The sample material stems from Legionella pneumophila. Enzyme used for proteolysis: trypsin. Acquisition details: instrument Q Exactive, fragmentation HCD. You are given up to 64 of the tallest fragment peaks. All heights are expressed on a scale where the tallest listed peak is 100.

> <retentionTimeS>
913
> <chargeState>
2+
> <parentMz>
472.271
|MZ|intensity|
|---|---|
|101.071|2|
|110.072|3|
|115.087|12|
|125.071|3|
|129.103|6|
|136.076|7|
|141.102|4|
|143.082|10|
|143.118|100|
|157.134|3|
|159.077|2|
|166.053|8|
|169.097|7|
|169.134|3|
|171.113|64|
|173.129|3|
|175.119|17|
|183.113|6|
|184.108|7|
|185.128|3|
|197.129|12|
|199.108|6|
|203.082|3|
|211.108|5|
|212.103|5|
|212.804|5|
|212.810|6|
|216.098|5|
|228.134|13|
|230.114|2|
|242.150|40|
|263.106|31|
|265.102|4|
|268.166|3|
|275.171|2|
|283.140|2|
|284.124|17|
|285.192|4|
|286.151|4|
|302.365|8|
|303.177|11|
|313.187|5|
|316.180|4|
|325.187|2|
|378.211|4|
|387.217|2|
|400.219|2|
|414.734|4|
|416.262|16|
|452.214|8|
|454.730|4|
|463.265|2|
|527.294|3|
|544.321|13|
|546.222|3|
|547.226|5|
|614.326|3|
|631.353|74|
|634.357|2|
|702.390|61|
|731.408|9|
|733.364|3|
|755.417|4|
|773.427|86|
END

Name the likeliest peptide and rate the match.
GLAASQLQR, 0.99

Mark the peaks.
101.07: Imm-Q
115.09: AA-28 internal
143.08: AA internal
143.12: a2
157.13: LA-28 internal
159.08: AS internal
171.11: b2
175.12: y1
185.13: LA internal
212.10: AAS-18 internal
216.10: SQ internal
230.11: AAS internal
242.15: b3
285.19: a4
286.15: y2-17
303.18: y2
313.19: b4
316.18: y5(2+)
378.21: y7-18(2+)
387.22: y7(2+)
400.22: b5
416.26: y3
463.27: parent-18(2+)
527.29: y4-17
544.32: y4
614.33: y5-17
631.35: y5
702.39: y6
755.42: y7-18
773.43: y7

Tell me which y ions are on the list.
y1, y2, y3, y4, y5, y6 and y7.

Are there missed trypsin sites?
Missed sites: 0.